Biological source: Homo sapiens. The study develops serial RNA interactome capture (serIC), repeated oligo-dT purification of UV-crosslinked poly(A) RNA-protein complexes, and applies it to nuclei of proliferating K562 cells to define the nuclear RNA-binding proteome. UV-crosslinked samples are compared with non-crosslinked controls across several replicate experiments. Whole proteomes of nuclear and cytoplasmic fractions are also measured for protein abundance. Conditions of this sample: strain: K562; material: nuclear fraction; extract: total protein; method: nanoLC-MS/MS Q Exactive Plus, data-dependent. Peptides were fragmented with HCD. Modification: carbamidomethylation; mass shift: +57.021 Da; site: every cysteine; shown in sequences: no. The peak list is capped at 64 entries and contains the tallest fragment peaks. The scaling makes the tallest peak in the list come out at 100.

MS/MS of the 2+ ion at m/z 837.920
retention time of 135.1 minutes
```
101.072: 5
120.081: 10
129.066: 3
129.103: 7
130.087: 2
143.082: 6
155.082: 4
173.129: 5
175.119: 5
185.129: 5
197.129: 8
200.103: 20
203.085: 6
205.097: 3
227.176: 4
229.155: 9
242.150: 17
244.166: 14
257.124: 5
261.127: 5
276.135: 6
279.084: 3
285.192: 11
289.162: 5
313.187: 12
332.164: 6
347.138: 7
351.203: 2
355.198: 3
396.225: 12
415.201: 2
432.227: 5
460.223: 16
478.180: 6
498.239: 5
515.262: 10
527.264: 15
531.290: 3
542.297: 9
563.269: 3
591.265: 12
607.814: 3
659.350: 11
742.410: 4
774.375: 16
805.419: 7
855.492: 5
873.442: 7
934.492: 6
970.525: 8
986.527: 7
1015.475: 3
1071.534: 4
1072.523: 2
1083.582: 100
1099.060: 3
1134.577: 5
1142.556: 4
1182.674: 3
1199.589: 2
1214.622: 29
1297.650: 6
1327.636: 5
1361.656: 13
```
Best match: EALM[+15.9949]MPLVDQLENR (confidence 90%)
Cleavages seen: 10 of 13
Source protein: HEAT repeat-containing protein 1 (HEATR1, Q9H583)
Species: Homo sapiens
Precursor neutral mass: 1673.825 Da
Marked peaks: imm. Q at 101.072 | y1 at 175.119 | y2 at 289.162 | int(ALM[+15.9949]) at 332.164 | y4 at 531.290 | y9++ at 542.297 | y10++ at 607.814 | y5 at 659.350 | y6 at 774.375 | y7 at 873.442 | y8 at 986.527 | y9 at 1083.582 | y10 at 1214.622 | y11-CH4SO at 1297.650 | y11 at 1361.656
Probably co-isolated: AAVAGEDGRMIAGQVLDINLAAEPK [z=3] - b2 at 143.082 | b3 at 242.150 | y2 at 244.166 | b4 at 313.187 | y7 at 742.410 | y8 at 855.492 | y9 at 970.525 | y11 at 1182.674 | b13 at 1199.589 | b14 at 1327.636